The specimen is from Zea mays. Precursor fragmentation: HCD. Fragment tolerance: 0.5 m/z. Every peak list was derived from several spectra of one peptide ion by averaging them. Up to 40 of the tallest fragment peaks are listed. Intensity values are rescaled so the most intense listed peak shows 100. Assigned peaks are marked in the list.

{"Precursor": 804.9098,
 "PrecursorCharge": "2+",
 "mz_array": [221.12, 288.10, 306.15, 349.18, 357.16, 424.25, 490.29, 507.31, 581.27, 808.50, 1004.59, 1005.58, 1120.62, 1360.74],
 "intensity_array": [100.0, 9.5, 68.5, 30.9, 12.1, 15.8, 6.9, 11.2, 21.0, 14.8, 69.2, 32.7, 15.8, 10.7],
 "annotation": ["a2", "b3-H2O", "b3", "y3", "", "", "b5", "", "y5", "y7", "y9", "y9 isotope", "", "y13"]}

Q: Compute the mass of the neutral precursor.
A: (m/z − 1.00728) × 2 = 1607.805 Da.

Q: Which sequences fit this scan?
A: TFGALDPVQVTMMAK - confident, 99%